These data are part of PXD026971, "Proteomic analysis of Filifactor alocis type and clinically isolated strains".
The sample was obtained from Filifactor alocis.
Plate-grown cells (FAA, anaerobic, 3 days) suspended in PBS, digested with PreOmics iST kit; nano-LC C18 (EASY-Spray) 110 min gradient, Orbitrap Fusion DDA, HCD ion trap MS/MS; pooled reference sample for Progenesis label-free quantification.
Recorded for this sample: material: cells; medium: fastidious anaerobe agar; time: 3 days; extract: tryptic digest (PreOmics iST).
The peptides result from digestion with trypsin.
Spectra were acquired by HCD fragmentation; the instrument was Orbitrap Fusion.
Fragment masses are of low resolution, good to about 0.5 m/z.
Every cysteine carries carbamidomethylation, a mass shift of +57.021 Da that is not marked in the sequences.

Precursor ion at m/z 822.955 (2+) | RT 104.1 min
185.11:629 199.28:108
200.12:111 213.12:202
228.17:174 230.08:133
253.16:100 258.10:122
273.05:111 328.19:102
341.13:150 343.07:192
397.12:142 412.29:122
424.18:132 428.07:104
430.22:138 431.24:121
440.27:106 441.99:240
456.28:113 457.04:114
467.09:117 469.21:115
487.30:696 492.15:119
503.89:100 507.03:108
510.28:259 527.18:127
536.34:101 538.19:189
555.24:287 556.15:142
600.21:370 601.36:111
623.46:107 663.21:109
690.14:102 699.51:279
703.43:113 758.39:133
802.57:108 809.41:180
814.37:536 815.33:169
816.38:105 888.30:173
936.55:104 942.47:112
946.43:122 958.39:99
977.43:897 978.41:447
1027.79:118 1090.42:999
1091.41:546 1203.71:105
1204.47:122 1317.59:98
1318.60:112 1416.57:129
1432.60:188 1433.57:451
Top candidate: VLDNLLYDVIGPWK
ID confidence: secure
Elemental formula: C79H121N17O21
Theoretical neutral mass: 1643.8923 Da
Matched intensity: 61%
Bond coverage: 10 of 13
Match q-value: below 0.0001
Organism: Filifactor alocis
Measured neutral mass: 1643.895 Da
Peak assignments:
185.11:629 [a_2] 199.28:108 [?]
200.12:111 [?] 213.12:202 [b_2]
228.17:174 [?] 230.08:133 [?]
253.16:100 [?] 258.10:122 [?]
273.05:111 [?] 328.19:102 [b_3]
341.13:150 [?] 343.07:192 [?]
397.12:142 [?] 412.29:122 [y_3-H2O]
424.18:132 [b_4-H2O] 428.07:104 [?]
430.22:138 [y_3] 431.24:121 [?]
440.27:106 [?] 441.99:240 [b_4]
456.28:113 [?] 457.04:114 [?]
467.09:117 [?] 469.21:115 [y_4-H2O]
487.30:696 [y_4] 492.15:119 [?]
503.89:100 [?] 507.03:108 [?]
510.28:259 [?] 527.18:127 [a_5]
536.34:101 [?] 538.19:189 [b_5-NH3]
555.24:287 [b_5] 556.15:142 [b_5 iso1]
600.21:370 [y_5] 601.36:111 [y_5 iso1]
623.46:107 [?] 663.21:109 [?]
690.14:102 [?] 699.51:279 [y_6]
703.43:113 [?] 758.39:133 [?]
802.57:108 [?] 809.41:180 [?]
814.37:536 [y_7] 815.33:169 [y_7 iso1]
816.38:105 [?] 888.30:173 [?]
936.55:104 [?] 942.47:112 [?]
946.43:122 [b_8] 958.39:99 [?]
977.43:897 [y_8] 978.41:447 [y_8 iso1]
1027.79:118 [?] 1090.42:999 [y_9]
1091.41:546 [y_9 iso1] 1203.71:105 [y_10]
1204.47:122 [?] 1317.59:98 [y_11]
1318.60:112 [?] 1416.57:129 [?]
1432.60:188 [y_12] 1433.57:451 [?]